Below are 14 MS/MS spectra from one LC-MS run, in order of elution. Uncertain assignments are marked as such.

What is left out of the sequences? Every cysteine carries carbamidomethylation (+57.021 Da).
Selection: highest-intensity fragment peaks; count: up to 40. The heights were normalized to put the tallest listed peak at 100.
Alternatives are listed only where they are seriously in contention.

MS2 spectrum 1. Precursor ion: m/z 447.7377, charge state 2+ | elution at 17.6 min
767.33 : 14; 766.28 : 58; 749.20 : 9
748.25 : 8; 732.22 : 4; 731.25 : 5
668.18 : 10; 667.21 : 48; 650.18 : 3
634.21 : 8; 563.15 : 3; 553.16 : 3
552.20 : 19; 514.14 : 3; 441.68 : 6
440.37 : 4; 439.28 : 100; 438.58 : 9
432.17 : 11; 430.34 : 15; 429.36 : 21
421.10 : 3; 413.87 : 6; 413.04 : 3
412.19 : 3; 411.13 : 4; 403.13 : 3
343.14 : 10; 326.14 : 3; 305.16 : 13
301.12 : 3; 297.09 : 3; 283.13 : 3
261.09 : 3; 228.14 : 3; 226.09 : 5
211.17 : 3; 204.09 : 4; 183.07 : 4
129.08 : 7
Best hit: KVN(deam)GYANK
Est. probability: 0.99
Other possibilities: none
Calculated monoisotopic mass: 893.4607 Da
Source protein: Glutaredoxin 2 (grxB, P0AC61)
Protein's organism: Escherichia coli
What each peak is: 129.08 [y1-H2O]; 211.17 [b2-NH3]; 228.14 [b2]; 261.09 [y2]; 326.14 [b3-NH3]; 343.14 [b3]; 438.58 [precursor-H2O²⁺]; 552.20 [y5]; 553.16 [y5+i]; 563.15 [b5]; 634.21 [b6]; 650.18 [y6-NH3]; 667.21 [y6]; 668.18 [y6+i]; 731.25 [b7-NH3]; 748.25 [b7]; 749.20 [y7-NH3]; 766.28 [y7]; 767.33 [y7+i]

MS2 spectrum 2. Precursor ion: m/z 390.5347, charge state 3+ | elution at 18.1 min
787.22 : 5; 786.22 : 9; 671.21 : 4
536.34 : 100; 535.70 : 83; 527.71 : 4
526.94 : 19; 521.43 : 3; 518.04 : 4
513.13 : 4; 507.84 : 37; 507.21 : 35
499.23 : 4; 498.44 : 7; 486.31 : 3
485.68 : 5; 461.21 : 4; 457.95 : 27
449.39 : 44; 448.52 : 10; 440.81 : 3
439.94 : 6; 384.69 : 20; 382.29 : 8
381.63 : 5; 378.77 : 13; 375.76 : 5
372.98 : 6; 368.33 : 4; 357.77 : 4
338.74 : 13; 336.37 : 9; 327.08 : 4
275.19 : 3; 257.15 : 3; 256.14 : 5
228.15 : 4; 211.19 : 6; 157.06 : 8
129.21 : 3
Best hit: VGVQN(deam)GTTHQK
Est. probability: 0.98
Other possibilities: none
Calculated monoisotopic mass: 1168.5837 Da
Source protein: Putative ABC transporter arginine-binding protein 2 (artI, P30859)
Protein's organism: Escherichia coli
What each peak is: 157.06 [b2]; 228.15 [a3]; 256.14 [b3]; 275.19 [y2]; 336.37 [y6²⁺]; 338.74 [y9³⁺]; 448.52 [b9²⁺]; 457.95 [y8²⁺]; 507.21 [y9²⁺]; 513.13 [y4]; 526.94 [y10-H2O²⁺]; 535.70 [y10²⁺]; 671.21 [y6]; 786.22 [y7]; 787.22 [y7+i]

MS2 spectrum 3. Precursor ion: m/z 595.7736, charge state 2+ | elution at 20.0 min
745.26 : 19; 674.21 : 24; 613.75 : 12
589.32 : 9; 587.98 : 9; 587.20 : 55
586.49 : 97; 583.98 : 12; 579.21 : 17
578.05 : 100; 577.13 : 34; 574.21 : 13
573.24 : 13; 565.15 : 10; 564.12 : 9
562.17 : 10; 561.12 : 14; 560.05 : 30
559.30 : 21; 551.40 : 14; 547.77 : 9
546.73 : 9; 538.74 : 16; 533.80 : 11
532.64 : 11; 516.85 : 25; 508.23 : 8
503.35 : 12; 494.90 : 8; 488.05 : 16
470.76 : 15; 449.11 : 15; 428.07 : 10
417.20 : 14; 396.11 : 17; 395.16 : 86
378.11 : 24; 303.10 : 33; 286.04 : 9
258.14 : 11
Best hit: SATDAAN(deam)AAQNR
Est. probability: 0.70
Other possibilities: none
What each peak is: 417.20 [y3]; 428.07 [b5-H2O]; 488.05 [y4]; 559.30 [y5]; 586.49 [precursor-H2O²⁺]; 674.21 [y6]; 745.26 [y7]

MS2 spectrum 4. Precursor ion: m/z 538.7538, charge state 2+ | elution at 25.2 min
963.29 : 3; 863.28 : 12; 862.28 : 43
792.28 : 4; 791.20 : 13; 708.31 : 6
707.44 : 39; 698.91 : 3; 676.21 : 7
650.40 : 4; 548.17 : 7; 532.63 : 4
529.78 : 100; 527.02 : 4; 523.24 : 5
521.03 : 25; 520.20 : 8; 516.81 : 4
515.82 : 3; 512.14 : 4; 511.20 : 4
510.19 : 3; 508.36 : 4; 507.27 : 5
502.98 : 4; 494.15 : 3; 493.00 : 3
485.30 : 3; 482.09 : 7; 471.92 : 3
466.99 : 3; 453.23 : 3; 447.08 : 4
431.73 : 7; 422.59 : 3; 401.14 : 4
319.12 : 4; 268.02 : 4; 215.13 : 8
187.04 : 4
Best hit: LTADQTQYH
Est. probability: 0.99
Other possibilities: none
Calculated monoisotopic mass: 1075.4934 Da
Source protein: Phosphoenolpyruvate carboxykinase (ATP) (pckA, Q8X733)
Protein's organism: Escherichia coli
Cleavage: one end was not made by the enzyme
What each peak is: 187.04 [a2]; 215.13 [b2]; 268.02 [b3-H2O]; 319.12 [y2]; 401.14 [b4]; 431.73 [y7²⁺]; 447.08 [y3]; 482.09 [y8²⁺]; 511.20 [b5-H2O]; 529.78 [precursor-H2O²⁺]; 548.17 [y4]; 676.21 [y5]; 791.20 [y6]; 792.28 [y6+i]; 862.28 [y7]; 863.28 [y7+i]; 963.29 [y8]

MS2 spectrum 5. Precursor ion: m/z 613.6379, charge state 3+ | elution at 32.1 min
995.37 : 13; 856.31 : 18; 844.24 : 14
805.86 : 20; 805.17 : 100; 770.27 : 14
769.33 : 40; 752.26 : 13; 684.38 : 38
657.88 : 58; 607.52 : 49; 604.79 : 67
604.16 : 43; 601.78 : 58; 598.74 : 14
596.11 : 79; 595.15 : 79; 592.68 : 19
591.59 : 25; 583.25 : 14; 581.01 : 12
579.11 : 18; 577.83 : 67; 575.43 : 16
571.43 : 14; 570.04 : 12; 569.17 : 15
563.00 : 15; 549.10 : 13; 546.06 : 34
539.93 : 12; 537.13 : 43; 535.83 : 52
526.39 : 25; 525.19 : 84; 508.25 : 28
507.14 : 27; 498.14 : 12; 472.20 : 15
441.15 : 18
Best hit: NDNKPLSPETW(diox)QHLK
Est. probability: 0.90
Other possibilities: none
Calculated monoisotopic mass: 1837.8959 Da
Source protein: Phosphoenolpyruvate carboxykinase (ATP) (pckA, Q8X733)
Protein's organism: Escherichia coli
What each peak is: 472.20 [b4]; 498.14 [b9²⁺]; 508.25 [y4-NH3]; 525.19 [y4]; 526.39 [y4+i]; 535.83 [y8²⁺]; 539.93 [b10-H2O²⁺]; 549.10 [b10²⁺]; 569.17 [b5]; 657.88 [b11²⁺]; 684.38 [y11²⁺]; 769.33 [b7]; 770.27 [b7+i]; 805.86 [y13²⁺]; 844.24 [y6]; 995.37 [b9]

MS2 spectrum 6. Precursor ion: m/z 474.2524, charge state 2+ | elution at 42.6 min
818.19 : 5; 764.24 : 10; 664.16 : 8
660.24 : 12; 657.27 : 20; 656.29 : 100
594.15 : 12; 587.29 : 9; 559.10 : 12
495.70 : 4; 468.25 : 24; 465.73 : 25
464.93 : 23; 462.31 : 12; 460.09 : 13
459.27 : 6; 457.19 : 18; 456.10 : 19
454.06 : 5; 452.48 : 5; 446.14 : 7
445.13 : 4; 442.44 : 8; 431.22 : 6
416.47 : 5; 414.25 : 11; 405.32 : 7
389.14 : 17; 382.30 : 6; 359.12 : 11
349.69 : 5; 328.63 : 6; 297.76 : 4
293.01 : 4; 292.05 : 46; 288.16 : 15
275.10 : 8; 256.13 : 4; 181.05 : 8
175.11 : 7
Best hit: M(diox)QPGITLR
Est. probability: 0.90
Other possibilities: none
Calculated monoisotopic mass: 946.4906 Da
Source protein: Aconitate hydratase B (acnB, P36683)
Protein's organism: Escherichia coli
What each peak is: 175.11 [y1]; 275.10 [b2-NH3]; 288.16 [y2]; 292.05 [b2]; 328.63 [y6²⁺]; 389.14 [b3 or y3]; 446.14 [b4]; 559.10 [b5]; 656.29 [y6]; 657.27 [y6+i]; 660.24 [b6]

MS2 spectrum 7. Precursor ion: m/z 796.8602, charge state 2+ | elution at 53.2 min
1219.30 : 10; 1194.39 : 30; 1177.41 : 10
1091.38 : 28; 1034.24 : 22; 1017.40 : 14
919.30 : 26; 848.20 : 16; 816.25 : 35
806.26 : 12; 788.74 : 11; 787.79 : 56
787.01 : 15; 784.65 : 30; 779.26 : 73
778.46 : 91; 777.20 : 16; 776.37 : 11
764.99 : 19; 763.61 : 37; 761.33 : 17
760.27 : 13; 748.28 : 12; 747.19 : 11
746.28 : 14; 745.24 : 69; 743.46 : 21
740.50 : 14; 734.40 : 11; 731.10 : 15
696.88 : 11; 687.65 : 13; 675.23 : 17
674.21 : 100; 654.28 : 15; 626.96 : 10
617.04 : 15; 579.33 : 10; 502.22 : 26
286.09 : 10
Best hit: IGDLCW(diox)AAGDQQAR
Est. probability: 0.90
Other possibilities: none
Calculated monoisotopic mass: 1591.7049 Da
Source protein: Pyruvate dehydrogenase E1 component (aceE, P0AFG9)
Protein's organism: Escherichia coli
What each peak is: 286.09 [b3]; 502.22 [y4]; 654.28 [y11²⁺]; 674.21 [y6]; 675.23 [y6+i]; 740.50 [y13²⁺]; 745.24 [y7]; 746.28 [y7+i]; 777.20 [b6]; 787.79 [precursor-H2O²⁺]; 816.25 [y8]; 848.20 [b7]; 919.30 [b8]; 1017.40 [y9-NH3]; 1034.24 [y9]; 1091.38 [b10]; 1177.41 [y10-NH3]; 1194.39 [y10]; 1219.30 [b11]

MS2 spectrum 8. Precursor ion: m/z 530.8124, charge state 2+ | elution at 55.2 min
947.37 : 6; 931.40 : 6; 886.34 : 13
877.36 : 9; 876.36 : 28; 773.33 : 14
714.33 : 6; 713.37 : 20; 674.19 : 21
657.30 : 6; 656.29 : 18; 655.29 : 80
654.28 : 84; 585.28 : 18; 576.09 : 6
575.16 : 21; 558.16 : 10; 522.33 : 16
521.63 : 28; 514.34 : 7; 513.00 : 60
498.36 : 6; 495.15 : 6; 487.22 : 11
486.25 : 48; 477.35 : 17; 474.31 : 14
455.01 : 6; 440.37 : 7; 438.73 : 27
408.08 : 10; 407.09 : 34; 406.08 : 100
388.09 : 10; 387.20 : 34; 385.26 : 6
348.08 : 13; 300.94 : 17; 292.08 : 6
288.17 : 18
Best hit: LAM(diox)QVVVLR
Est. probability: 0.90
Other possibilities: none
Calculated monoisotopic mass: 1059.6111 Da
Source protein: Glycine--tRNA ligase beta subunit (glyS, P67031)
Protein's organism: Escherichia coli
What each peak is: 288.17 [y2]; 348.08 [b3]; 387.20 [y3]; 388.09 [y3+i]; 438.73 [y7²⁺]; 474.31 [y8²⁺]; 486.25 [y4]; 487.22 [y4+i]; 521.63 [precursor-H2O²⁺]; 558.16 [b5-NH3]; 575.16 [b5]; 576.09 [b5+i]; 585.28 [y5]; 674.19 [b6]; 713.37 [y6]; 714.33 [y6+i]; 773.33 [b7]; 876.36 [y7]; 877.36 [y7+i]; 886.34 [b8]; 947.37 [y8]

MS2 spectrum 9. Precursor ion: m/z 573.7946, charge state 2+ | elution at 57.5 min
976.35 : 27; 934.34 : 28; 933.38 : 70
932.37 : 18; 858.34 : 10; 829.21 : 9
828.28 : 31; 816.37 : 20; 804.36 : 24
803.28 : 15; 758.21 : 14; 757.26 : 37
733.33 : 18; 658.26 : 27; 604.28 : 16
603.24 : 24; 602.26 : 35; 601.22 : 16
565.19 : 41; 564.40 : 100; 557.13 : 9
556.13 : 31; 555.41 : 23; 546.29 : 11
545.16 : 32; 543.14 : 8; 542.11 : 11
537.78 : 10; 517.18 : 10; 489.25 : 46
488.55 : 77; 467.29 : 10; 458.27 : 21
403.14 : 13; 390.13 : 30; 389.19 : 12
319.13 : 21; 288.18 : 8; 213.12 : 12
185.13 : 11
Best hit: GICDVLVAN(deam)GK
Est. probability: 0.90
Other possibilities: none
Calculated monoisotopic mass: 1145.5751 Da
Source protein: Isoaspartyl dipeptidase (iadA, P39377)
Protein's organism: Escherichia coli
What each peak is: 319.13 [y3]; 390.13 [y4]; 488.55 [y9²⁺]; 489.25 [y5]; 517.18 [a5]; 545.16 [b5]; 546.29 [b5+i]; 564.40 [precursor-H2O²⁺]; 602.26 [y6]; 658.26 [b6]; 757.26 [b7]; 758.21 [b7+i]; 816.37 [y8]; 828.28 [b8]; 829.21 [b8+i]; 976.35 [y9]

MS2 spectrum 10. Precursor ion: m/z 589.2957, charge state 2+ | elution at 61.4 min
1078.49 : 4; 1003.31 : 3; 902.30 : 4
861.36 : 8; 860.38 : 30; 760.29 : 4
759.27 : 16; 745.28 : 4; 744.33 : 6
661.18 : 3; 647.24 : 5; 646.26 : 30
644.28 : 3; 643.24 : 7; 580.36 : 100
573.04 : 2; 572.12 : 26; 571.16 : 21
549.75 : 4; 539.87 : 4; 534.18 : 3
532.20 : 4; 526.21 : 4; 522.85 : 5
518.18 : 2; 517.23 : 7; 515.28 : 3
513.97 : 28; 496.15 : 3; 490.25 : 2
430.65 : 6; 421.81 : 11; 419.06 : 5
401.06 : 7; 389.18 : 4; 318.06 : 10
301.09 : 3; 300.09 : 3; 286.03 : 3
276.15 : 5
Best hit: DW(ox)TIEQITR
Est. probability: 0.75
Other possibilities: none
What each peak is: 276.15 [y2]; 300.09 [b2-H2O]; 318.06 [b2]; 389.18 [y3]; 401.06 [b3-H2O]; 419.06 [b3]; 421.81 [y7-H2O²⁺]; 430.65 [y7²⁺]; 517.23 [y4]; 518.18 [y4+i]; 532.20 [b4]; 580.36 [precursor-H2O²⁺]; 643.24 [b5-H2O]; 644.28 [b5-H2O+i]; 646.26 [y5]; 647.24 [y5+i]; 661.18 [b5]; 759.27 [y6]; 760.29 [y6+i]; 860.38 [y7]; 861.36 [y7+i]; 902.30 [b7]; 1003.31 [b8]

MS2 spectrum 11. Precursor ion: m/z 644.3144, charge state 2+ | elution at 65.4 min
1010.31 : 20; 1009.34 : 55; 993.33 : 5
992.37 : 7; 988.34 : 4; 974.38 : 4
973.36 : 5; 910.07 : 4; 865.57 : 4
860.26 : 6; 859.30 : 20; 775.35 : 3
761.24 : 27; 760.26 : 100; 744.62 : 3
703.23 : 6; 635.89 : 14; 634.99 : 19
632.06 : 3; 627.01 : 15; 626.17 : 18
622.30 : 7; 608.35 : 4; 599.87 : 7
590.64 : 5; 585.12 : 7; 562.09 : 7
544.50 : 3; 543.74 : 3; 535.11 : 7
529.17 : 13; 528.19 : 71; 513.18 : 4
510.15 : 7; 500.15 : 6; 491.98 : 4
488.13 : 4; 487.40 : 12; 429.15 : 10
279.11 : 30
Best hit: GIEEVGPNNVPY
Est. probability: 0.99
Other possibilities: none
Calculated monoisotopic mass: 1286.6143 Da
Source protein: Tryptophanase (tnaA, Q8XB34)
Protein's organism: Escherichia coli
Cleavage: one end was not made by the enzyme
What each peak is: 279.11 [y2]; 429.15 [b4]; 500.15 [a5]; 510.15 [b5-H2O]; 528.19 [b5]; 529.17 [b5+i]; 585.12 [b6]; 634.99 [precursor-H2O²⁺]; 703.23 [y6]; 760.26 [y7]; 761.24 [y7+i]; 859.30 [y8]; 860.26 [y8+i]; 988.34 [y9]; 992.37 [b10-NH3]; 993.33 [b10-NH3+i]; 1009.34 [b10]; 1010.31 [b10+i]

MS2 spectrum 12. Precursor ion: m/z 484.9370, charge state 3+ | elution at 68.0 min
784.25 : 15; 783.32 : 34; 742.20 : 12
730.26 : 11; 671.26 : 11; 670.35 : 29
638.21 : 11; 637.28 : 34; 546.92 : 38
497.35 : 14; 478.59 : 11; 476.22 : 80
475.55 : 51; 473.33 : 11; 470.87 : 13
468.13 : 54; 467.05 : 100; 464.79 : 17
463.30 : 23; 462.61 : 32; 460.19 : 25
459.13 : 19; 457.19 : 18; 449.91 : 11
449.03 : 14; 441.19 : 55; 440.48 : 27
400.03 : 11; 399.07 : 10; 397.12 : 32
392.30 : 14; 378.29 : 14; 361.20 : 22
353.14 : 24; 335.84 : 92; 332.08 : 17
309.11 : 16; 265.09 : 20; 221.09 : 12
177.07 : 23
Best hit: W(diox)THVNIPLVVSR
Est. probability: 0.70
Other possibilities: none
What each peak is: 335.84 [y6²⁺ or b5²⁺]; 361.20 [y3]; 392.30 [b6²⁺ or y7²⁺]; 441.19 [b7²⁺]; 457.19 [b3]; 460.19 [y4]; 497.35 [b8²⁺]; 546.92 [b9²⁺]; 670.35 [y6]; 671.26 [y6+i]; 783.32 [b6]; 784.25 [b6+i]

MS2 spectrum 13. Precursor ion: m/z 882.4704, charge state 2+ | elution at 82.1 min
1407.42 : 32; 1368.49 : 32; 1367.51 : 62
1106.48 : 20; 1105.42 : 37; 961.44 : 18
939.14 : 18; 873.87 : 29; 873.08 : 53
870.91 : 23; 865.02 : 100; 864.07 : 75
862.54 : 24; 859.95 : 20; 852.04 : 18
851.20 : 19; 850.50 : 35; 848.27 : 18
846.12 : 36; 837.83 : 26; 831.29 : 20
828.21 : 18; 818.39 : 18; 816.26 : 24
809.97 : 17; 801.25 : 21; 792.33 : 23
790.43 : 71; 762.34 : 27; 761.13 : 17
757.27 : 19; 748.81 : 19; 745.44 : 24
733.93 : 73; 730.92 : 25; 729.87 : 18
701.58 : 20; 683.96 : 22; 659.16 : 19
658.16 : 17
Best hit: IAIVN(deam)M(ox)GSLFQQVAQK
Est. probability: 0.70
Other possibilities: none
What each peak is: 659.16 [b6]; 733.93 [y13²⁺]; 790.43 [y14²⁺]; 831.29 [y7-NH3]; 848.27 [y7]; 873.08 [precursor-H2O²⁺]; 961.44 [y8]; 1105.42 [y10]; 1106.48 [y10+i]; 1367.51 [y12]; 1368.49 [y12+i]

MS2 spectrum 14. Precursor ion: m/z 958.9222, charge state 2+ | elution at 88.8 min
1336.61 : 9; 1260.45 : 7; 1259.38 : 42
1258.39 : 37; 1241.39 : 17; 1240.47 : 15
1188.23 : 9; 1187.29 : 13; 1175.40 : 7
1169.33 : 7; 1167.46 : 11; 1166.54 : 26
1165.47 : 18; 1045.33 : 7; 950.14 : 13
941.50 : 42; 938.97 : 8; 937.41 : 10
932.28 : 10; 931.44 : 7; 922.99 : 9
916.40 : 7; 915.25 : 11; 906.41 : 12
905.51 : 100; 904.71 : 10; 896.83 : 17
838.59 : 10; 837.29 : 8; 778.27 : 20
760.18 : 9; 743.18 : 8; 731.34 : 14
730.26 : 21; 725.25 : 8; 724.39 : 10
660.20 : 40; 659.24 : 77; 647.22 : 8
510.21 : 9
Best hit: VFM(diox)ADFEDSLAPDWNK
Est. probability: 0.35
Other possibilities: none
What each peak is: 659.24 [y5]; 660.20 [y5+i]; 730.26 [y6]; 743.18 [b6]; 950.14 [precursor-H2O²⁺]; 1045.33 [y9]; 1169.33 [b10-H2O]; 1187.29 [b10]; 1188.23 [b10+i]; 1240.47 [b11-H2O]; 1258.39 [b11]

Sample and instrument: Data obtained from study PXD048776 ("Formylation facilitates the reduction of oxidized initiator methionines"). The sample comes from Escherichia coli. Enzyme used for proteolysis: trypsin. Fragmentation type: CID. Fragment m/z values are accurate only to about 0.5.